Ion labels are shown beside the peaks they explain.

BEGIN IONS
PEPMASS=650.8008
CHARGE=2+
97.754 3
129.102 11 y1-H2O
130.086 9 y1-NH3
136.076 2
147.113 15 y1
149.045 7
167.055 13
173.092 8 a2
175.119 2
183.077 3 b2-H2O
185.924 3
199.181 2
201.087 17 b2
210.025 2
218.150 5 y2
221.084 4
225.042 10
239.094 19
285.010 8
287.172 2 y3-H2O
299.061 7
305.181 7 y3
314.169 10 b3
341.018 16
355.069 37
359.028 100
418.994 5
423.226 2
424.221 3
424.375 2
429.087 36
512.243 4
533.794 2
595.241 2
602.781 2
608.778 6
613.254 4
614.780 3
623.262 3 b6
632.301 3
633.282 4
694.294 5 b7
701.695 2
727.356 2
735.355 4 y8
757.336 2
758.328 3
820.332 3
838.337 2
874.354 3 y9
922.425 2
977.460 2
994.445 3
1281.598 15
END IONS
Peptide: EALIDGASSQSAK plus an aluminium ion in place of three protons (+23.958 Da), site not determined 90%
Protein match: Putative metalloprotease (SAMN05444388_103210, A0A1M5KTU8); Species: Flavobacterium johnsoniae

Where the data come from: Source species: Flavobacterium johnsoniae. The sample: strain: CJ1827 (streptomycin-resistant derivative of ATCC 17061); material: cell lysate; medium: Casitone Yeast Extract (CYE); extract: anti-GFP co-immunoprecipitation after DSSO cross-linking. The proteins were cleaved with trypsin. MS used: Q Exactive Plus. Fragments with a clear isotope pattern were recalculated as singly charged ions.